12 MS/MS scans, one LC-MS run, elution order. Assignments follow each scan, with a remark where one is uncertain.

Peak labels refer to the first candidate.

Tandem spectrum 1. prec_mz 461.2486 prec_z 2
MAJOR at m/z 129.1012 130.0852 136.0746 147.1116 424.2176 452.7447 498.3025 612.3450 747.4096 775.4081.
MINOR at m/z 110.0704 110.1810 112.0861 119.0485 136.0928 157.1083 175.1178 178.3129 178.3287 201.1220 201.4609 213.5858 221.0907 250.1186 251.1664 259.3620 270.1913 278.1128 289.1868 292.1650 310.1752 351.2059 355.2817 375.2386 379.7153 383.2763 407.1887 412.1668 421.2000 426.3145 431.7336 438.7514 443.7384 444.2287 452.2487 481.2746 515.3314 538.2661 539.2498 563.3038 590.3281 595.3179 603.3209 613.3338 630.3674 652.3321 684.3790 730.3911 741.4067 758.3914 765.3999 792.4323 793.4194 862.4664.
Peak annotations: none
Assignment: unidentified
Neutral mass: 920.483 Da
Some peaks fit a peptide that may have been co-isolated: RIIDNYK, 2+, precursor 461.26. Ions: y1 147.11, b2 270.19, y2 310.18, b3 383.28, y3 424.22, b4 498.30, y4 539.25, b5 612.35, y5 652.33, b6 775.41

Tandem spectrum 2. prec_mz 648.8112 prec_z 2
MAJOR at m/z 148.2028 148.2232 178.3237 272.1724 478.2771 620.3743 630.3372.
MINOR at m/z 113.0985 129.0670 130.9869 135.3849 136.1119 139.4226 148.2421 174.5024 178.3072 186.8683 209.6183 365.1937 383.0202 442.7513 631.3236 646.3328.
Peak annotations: none
Assignment: no peptide assigned
Neutral mass: 1295.608 Da

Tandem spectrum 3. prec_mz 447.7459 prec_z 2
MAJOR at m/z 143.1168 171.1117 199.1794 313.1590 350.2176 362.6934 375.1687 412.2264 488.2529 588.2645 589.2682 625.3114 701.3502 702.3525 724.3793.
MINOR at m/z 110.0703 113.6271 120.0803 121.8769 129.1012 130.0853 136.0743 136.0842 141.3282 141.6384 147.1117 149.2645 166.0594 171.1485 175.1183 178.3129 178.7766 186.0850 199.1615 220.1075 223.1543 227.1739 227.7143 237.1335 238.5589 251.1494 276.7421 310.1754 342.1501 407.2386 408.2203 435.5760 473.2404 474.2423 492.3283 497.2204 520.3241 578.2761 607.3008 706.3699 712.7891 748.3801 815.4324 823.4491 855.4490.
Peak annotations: none
Assignment: no peptide assigned
Neutral mass: 893.477 Da

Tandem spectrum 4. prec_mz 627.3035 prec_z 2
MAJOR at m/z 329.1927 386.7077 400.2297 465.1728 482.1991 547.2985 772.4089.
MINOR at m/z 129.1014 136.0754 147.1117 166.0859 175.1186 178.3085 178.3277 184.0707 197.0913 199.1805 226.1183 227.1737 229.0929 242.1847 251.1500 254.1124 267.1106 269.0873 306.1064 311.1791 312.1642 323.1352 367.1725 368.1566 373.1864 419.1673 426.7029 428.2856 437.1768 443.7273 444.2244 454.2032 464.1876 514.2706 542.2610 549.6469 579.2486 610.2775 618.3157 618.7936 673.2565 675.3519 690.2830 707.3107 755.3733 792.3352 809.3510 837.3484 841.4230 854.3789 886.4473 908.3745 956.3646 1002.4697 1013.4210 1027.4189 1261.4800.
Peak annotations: none
Assignment: no reliable match
Neutral mass: 1252.592 Da

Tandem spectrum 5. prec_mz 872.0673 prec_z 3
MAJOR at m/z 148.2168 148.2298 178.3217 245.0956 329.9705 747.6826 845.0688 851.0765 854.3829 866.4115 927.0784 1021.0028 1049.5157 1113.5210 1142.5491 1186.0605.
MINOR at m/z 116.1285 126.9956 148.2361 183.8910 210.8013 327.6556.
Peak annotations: none
Assignment: no confident match
Neutral mass: 2613.180 Da

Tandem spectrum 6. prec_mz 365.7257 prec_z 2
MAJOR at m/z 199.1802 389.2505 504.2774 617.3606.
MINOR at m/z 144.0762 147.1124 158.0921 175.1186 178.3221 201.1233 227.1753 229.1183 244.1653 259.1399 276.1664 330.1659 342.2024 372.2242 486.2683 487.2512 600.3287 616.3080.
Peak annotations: none
Assignment: unidentified
Neutral mass: 729.437 Da

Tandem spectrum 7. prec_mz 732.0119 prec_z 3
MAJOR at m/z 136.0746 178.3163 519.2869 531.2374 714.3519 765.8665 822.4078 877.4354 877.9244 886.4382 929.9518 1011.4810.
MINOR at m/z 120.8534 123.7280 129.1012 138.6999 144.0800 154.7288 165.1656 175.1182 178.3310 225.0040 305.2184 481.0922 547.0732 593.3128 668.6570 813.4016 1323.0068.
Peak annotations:
- y10^2, 593.31
- y13^2, 765.87
- y14^2, 822.41
- y15^2, 886.44
- y16^2, 929.95
- y17^2, 1011.48
- y1-18, 129.10
- y14-18^2, 813.40
- y15-18^2, 877.44
- y15-17^2, 877.92
- Imm-Y, 136.07
Assignment: GDYSQLTEDSIRNPVQEDK
Conf.: 0.90
Calculated mass: 2193.0186 Da | Matched intensity: 65% | Neutral mass: 2193.014 Da

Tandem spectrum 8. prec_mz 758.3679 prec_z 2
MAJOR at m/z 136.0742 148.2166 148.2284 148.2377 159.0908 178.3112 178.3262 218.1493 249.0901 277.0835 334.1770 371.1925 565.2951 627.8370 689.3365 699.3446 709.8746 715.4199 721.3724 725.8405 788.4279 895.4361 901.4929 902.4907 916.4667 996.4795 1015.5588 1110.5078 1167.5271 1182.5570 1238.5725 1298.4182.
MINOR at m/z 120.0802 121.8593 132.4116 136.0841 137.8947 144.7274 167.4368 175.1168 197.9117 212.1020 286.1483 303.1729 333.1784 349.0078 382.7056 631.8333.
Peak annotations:
- y2, 218.15
- y3, 333.18
- y7, 721.37
- y9, 895.44
- y10, 996.48
- y11, 1182.56
- b3, 334.18
- Imm-Y, 136.07
- Imm-W, 159.09
Assignment: LGYWTSSSSTIDAK
Conf.: 0.90
Calculated mass: 1514.7253 Da | Matched intensity: 30% | Neutral mass: 1514.721 Da

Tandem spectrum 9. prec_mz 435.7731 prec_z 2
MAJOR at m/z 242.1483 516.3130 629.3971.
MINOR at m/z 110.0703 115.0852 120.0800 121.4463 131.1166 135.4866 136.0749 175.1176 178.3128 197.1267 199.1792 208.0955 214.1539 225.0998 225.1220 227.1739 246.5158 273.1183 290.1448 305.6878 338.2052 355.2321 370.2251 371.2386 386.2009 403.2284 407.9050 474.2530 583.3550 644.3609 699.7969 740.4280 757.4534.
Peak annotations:
- y1, 175.12
- y2, 290.14
- y3, 403.23
- y4, 516.31
- y5, 629.40
- y6, 757.45
- b2, 242.15
- b3, 355.23
- y2-17, 273.12
- y3-17, 386.20
- y6-17, 740.43
- y6-18^2, 370.23
- b2-17, 225.12
- b3-17, 338.21
- a2, 214.15
- internal-LI-28, 199.18
- internal-LI, 227.17
Assignment: LQLIIDR
Conf.: 0.85
Next best: LQILLDR 0.05; LQIILDR 0.05
Calculated mass: 869.5335 Da | Matched intensity: 80% | Neutral mass: 869.532 Da

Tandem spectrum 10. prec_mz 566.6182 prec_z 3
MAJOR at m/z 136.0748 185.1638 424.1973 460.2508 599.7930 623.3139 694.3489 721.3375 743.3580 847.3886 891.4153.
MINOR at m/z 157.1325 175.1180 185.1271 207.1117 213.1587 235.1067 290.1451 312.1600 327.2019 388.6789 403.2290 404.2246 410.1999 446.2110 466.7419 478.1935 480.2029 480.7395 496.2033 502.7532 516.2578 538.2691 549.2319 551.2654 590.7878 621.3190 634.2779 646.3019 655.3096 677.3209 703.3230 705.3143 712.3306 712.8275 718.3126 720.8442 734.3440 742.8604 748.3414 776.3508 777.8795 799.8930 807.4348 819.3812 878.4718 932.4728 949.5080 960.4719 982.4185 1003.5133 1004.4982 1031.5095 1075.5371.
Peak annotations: none
Assignment: unknown
Neutral mass: 1696.833 Da

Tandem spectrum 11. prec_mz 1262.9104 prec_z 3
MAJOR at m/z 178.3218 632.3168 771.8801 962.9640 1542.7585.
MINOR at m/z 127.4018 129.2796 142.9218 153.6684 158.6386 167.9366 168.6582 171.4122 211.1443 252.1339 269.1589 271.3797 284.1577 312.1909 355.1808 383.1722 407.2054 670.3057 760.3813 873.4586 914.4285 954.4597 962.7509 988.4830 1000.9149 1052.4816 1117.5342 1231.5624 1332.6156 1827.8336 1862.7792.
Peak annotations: none
Assignment: unknown
Neutral mass: 3785.709 Da

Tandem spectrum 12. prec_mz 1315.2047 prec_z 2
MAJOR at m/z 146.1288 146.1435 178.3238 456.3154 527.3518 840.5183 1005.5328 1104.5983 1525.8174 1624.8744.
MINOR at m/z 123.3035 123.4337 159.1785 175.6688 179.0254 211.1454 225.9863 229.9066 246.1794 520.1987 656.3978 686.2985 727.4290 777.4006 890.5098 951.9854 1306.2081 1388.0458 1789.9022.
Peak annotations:
- y2, 246.18
- y4, 456.32
- y5, 527.35
- y6, 656.40
- y7, 727.43
- y8, 840.52
- y15, 1525.82
- y16, 1624.87
- b8, 890.51
- b9, 1005.53
- b10, 1104.60
- b17, 1789.90
- b18^2, 951.99
- precursor-18^2, 1306.21
- internal-PI, 211.15
Assignment: RVLSAYSIDVPASSVEDLAEAPIVK
Conf.: 0.90
Calculated mass: 2628.4010 Da | Matched intensity: 68% | Neutral mass: 2628.395 Da

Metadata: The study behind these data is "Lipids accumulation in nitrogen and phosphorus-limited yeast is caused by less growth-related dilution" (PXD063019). Organisms in this study: Yarrowia lipolytica and Rhodotorula toruloides. The sample: strain: IFO0880; material: cells; method: label-free data-dependent acquisition, Orbitrap Fusion Lumos. Peptides were produced with trypsin as the protease. How were the ions fragmented? By HCD.